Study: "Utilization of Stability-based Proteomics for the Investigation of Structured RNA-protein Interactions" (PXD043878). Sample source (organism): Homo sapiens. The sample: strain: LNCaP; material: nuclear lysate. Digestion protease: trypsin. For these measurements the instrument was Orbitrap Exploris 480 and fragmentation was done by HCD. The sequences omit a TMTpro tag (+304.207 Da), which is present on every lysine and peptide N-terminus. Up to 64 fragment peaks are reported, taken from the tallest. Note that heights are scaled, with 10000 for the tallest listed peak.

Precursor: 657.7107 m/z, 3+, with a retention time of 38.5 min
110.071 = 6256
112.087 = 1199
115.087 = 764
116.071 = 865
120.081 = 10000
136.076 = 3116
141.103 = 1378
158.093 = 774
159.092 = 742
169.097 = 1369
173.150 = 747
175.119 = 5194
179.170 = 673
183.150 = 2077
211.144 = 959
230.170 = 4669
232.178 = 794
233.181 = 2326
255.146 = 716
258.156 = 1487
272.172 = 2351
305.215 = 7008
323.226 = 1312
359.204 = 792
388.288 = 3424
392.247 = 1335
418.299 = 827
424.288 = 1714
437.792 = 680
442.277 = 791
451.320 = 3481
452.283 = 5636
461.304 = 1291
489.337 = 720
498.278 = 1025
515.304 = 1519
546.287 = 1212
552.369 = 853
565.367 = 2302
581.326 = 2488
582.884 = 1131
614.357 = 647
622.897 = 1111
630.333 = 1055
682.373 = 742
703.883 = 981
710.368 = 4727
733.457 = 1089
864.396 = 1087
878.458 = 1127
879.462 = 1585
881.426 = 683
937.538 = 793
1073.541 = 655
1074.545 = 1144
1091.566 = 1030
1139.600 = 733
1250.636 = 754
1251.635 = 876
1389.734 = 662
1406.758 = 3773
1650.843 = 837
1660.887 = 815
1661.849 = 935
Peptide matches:
* FLPAVSDENSKR [99%]
Mods: only the fixed ones
Theoretical neutral mass: 1970.1082 Da
Precursor mass error: +1.0 ppm
Explained intensity: 36%
Backbone bonds with an ion: 6 of 11
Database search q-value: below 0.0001
Precursor neutral mass: 1970.110 Da
Residues the ladder does not order: P3-A4, S6-D7, E8-K11
Assignments:
mz,ion
120.08,imm. F
305.22,intact tag
452.28,b1
175.12,y1
1406.76,y10
565.37,b2
424.29,a1
112.09,imm. R-NH3
733.46,b4
703.88,y10²⁺
937.54,y5
158.09,y1-NH3
1139.60,y7
1389.73,y10-NH3